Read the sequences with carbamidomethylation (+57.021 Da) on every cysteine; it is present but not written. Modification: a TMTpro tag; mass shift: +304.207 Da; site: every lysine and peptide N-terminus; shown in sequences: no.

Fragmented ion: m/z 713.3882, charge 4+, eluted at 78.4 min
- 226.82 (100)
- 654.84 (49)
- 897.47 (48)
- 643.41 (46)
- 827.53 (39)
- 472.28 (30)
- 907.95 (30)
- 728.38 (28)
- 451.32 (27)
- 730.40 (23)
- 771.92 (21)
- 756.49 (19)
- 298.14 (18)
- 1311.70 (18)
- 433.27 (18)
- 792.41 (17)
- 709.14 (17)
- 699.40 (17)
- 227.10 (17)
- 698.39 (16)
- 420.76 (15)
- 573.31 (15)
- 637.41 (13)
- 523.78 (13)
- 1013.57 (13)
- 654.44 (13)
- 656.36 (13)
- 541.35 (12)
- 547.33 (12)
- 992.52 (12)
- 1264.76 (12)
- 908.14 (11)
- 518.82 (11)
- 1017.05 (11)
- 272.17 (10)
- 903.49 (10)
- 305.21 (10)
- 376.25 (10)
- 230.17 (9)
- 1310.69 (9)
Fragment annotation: 272.17 [y2+ +PR], 541.35 [y4+ +LR], 654.44 [y5+ +I], 420.76 [y6++ +W], 518.82 [y8++ +PV], 547.33 [y9++ +G], 698.39 [y13++], 771.92 [y14++ +F], 1017.05 [y18++], 730.40 [y19+++ +R], 433.27 [b1+ +Q], 523.78 [b6++], 573.31 [b7++ +V], 654.84 [b8++ +Y], 728.38 [b9++ +F], 792.41 [b11++ +AG], 907.95 [b14++ +SSG], 637.41 [y5-NH3+], 305.21 [whole tag]
Peptide: QNDREVVYFAGSSGPVWILRPR
Chance of being right: 99%
Also possible: -
PTMs: only the fixed ones | Precursor error: -0.9 ppm | Explained intensity: 40% | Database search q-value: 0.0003 | Protein's organism: Bdellovibrio bacteriovorus

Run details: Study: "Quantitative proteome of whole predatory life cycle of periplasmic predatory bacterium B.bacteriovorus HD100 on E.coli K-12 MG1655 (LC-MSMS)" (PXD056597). Material from Bdellovibrio bacteriovorus HD100 was analysed. Enzyme: trypsin. Run on Orbitrap Fusion Lumos.